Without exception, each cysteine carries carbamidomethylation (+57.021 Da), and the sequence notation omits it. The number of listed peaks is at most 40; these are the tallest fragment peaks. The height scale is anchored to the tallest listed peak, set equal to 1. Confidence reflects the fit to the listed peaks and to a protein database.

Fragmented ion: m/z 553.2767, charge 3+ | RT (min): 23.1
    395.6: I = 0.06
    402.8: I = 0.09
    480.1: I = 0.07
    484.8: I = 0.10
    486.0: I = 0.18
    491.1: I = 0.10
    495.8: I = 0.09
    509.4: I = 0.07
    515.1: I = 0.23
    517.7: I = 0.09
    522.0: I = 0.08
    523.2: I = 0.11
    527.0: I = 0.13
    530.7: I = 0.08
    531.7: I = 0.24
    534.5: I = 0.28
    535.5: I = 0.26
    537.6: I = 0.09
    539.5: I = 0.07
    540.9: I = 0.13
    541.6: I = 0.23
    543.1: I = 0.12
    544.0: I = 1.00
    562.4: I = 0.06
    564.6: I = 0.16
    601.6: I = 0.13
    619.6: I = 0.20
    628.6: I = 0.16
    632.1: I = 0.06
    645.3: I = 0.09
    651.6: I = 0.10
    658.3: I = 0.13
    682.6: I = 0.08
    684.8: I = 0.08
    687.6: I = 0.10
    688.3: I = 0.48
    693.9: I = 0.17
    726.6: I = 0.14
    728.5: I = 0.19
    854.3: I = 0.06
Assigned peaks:
728.5 y13++
564.6 y10++
628.6 y11++
495.8 y9++
402.8 y7++
684.8 y12++
562.4 y5
854.3 b8
Sequences that fit:
* DSSIQHADLESTKAR [secure, 99%]
Mods: none; Chemical formula: C67H112N22O27; Matched intensity: 14%; Precursor neutral mass: 1656.808 Da

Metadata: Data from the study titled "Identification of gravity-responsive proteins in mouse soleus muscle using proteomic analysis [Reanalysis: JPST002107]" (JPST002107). The sample is from Mus musculus. Conditions of this sample: strain: C57BL/6J; material: soleus muscle; treatment: hindlimb unloading. Enzymatic digestion was performed using trypsin. The instrument used was LTQ Orbitrap Elite. Fragment masses are of low resolution, good to about 0.5 m/z.